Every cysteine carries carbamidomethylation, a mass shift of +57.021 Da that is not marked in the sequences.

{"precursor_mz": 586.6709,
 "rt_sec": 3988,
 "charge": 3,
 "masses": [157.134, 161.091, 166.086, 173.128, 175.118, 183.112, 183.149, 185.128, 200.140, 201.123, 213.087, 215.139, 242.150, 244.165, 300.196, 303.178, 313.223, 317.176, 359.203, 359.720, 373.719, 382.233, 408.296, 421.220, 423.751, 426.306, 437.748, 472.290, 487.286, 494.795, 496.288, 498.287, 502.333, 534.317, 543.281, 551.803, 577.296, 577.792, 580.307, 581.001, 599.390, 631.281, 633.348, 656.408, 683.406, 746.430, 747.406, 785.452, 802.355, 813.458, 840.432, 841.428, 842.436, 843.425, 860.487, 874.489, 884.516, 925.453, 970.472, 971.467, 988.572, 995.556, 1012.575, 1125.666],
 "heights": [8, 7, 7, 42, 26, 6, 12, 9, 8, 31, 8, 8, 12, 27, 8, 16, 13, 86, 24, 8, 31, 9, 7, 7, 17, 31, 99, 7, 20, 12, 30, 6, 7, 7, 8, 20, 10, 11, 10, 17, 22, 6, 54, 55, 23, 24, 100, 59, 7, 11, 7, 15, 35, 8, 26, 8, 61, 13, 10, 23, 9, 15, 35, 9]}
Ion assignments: 175.118 (y1+ +R); 502.333 (y4+ +TLL); 599.390 (y5+ +P); 300.196 (y5++); 656.408 (y6+ +G); 785.452 (y7+ +E); 884.516 (y8+ +V); 1012.575 (y9+ +Q); 1125.666 (y10+ +L); 496.288 (b4+); 633.348 (b5+ +H); 317.176 (b5++); 746.430 (b6+ +L); 373.719 (b6++); 874.489 (b7+ +Q); 437.748 (b7++); 487.286 (b8++ +V); 551.803 (b9++ +E); 580.307 (b10++ +G); 995.556 (y9-NH3+); 498.287 (y9-NH3++); 581.001 (prec-NH3+++); 215.139 (internal TL); 242.150 (internal LQ)
Peptide call: RLPEHLQVEGPTLLR - very strong
Theoretical neutral mass: 1756.9948 Da; Precursor mass error: -2.2 ppm; Bond coverage: 9 of 14; Protein match: Translation initiation factor eIF2B subunit delta (Eif2b4, A0A8C2MHI5); Position in protein: 164-178; Taxon: Cricetulus griseus; Observed mass: 1756.991 Da

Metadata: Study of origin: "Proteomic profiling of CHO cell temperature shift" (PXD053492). The sample under study is from Cricetulus griseus. Experimental condition: strain: CHO-K1 (monoclonal antibody producing); material: cells; medium: SFM-II; treatment: 37 °C (no shift). The enzyme used for digestion was trypsin. Spectra were recorded on Orbitrap Eclipse using HCD fragmentation.